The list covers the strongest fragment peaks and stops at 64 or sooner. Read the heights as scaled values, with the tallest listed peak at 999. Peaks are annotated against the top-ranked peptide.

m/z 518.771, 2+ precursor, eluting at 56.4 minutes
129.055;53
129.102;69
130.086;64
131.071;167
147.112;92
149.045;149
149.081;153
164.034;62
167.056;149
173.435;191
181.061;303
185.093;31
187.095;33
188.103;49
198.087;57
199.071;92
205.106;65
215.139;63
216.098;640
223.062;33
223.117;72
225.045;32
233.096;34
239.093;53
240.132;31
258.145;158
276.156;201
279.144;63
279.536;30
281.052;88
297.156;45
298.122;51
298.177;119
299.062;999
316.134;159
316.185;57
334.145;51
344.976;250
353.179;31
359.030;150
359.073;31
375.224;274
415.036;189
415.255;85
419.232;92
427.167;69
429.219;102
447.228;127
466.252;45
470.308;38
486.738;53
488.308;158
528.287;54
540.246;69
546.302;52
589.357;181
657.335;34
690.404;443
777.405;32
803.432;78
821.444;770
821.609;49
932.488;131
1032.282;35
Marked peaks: 147.11 y1 +K | 276.16 y2 +E | 375.22 y3 +V | 488.31 y4 +L | 589.36 y5 +T | 690.40 y6 +T | 821.44 y7 +M | 216.10 b2 +SQ | 129.10 y1-H2O | 130.09 y1-NH3 | 258.15 y2-H2O | 803.43 y7-H2O | 466.25 y8-H2O++ | 198.09 b2-H2O | 199.07 b2-NH3 | 188.10 a2 | 215.14 internal-TL | 233.10 internal-MT | 298.18 internal-TTL-H2O | 316.13 internal-MTT-H2O | 316.19 internal-TTL | 334.15 internal-MTT | 415.26 internal-TTLV | 447.23 internal-MTTL
Proposed peptides:
1) SQMTTLVEK | 0.99
Share of listed intensity explained: 49%
Bond coverage: 7 of 8
Protein's organism: Mus musculus
Measured neutral mass: 1035.527 Da

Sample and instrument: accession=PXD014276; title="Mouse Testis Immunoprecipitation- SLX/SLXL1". The sample analysed here came from Mus musculus. Recorded for this sample: material: testis lysate; treatment: SLX/SLXL1 antibody immunoprecipitation. enzyme=trypsin. How were the ions fragmented? By HCD.